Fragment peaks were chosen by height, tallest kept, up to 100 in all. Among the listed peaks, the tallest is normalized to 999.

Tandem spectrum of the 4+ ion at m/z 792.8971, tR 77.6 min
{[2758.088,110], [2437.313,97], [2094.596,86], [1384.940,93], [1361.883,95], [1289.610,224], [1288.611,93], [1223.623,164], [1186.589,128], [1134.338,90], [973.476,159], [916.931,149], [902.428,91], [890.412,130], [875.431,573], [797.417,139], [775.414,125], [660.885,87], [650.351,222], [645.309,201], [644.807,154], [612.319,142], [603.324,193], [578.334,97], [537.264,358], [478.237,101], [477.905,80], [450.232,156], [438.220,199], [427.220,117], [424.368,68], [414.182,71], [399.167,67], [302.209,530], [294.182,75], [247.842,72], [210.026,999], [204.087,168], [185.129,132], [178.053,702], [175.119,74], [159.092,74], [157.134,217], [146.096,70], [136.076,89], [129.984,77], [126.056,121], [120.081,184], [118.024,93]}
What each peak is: [(175.119, "y(1)"), (450.232, "y(4)"), (537.264, "y(5)"), (650.351, "y(6)"), (797.417, "y(7)"), (1223.623, "y(11)"), (612.319, "y(11)++"), (185.129, "b(2)"), (916.931, "b(17)++"), (973.476, "b(18)++"), (1186.589, "b(22)++"), (875.431, "y(16)-NH3++"), (157.134, "a(2)"), (427.220, "internal PSLE"), (120.081, "imm F")]
Candidates, best first:
1) ALAEADSTKKEEETNSQLPSLEFLSSTSR (prob. 90%)
Modifications: none
Elemental formula: C133H218N36O53
Calculated monoisotopic mass: 3167.5470 Da
Mass error: +3.9 ppm
Explained intensity: 34%
Observed mass: 3167.559 Da
Order taken from the database: A1-L2, A3-Q17, P19-E22, S26-S28

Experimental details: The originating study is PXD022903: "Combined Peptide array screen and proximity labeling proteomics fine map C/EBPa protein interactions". The sample under study is from Homo sapiens. Sample details: strain: NB4; material: cells; extract: neutravidin pulldown of biotinylated proteins; method: BioID, label-free DDA, Q Exactive HF-X. Enzyme: trypsin. MS/MS fragmentation: HCD.